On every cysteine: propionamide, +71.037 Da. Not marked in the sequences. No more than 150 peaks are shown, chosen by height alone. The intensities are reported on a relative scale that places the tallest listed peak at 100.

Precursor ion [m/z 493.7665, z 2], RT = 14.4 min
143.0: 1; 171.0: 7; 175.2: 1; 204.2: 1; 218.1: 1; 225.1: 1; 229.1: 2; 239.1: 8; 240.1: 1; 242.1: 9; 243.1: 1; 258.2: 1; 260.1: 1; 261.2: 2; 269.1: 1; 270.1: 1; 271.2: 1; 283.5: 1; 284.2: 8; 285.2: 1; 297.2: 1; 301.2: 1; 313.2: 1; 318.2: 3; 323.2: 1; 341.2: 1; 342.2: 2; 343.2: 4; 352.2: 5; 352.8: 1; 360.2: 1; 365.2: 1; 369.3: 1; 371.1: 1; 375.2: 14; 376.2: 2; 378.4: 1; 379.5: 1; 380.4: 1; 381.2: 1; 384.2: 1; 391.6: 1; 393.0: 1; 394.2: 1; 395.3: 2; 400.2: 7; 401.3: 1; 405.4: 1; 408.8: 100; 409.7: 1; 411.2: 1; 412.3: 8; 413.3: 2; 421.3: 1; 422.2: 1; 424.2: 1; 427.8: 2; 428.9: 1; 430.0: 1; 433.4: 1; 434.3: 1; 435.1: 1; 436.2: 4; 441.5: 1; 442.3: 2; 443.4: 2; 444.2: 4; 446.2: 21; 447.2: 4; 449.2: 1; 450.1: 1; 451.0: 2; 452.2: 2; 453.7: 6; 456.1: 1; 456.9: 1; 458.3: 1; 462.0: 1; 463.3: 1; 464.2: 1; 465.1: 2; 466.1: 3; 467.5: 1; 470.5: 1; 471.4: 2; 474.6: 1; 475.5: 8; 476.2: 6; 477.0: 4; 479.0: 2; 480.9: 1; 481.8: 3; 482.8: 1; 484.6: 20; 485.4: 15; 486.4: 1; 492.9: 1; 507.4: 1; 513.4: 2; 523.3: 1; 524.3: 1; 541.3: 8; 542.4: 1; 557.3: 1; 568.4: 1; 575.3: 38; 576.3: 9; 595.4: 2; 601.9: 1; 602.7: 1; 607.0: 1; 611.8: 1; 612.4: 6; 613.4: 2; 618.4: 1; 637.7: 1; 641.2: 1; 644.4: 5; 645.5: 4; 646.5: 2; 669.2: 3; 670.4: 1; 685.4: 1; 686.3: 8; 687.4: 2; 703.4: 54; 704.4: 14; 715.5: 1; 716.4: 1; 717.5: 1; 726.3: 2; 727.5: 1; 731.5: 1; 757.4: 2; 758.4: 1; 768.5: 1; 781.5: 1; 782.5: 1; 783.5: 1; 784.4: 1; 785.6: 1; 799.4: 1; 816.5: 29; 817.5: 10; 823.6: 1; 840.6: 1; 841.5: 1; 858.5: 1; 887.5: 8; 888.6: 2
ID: VAIQEAGGGGK [confident, 99%]
Molecular formula: C41H71N13O15
Calculated mass: 985.5193 Da
Intensity explained: 66%
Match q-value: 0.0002
Order not fixed by the main ion series: G8-K11
Assigned peaks:
408.8,y9++
703.4,y8+
575.3,y7+
816.5,y9+
446.2,y6+
484.6,precursor-H2O++
704.4,y8+ M+1
375.2,y5+
817.5,y9+ M+1
576.3,y7+ M+1
412.3,b4+
686.3,y8-NH3+
887.5,y10+
541.3,b5+
284.2,b3+
171.0,b2+
612.4,b6+
352.2,y8++
447.2,y6+ M+1
318.2,y4+
888.6,y10+ M+1
376.2,y5+ M+1
687.4,y8-NH3+ M+1
613.4,b6+ M+1
413.3,b4+ M+1
542.4,b5+ M+1

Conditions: Protein digestion was performed with trypsin. Instrument used: LTQ Orbitrap Velos. Fragmentation used: CID. The fragment scans are low resolution (about ±0.5 m/z).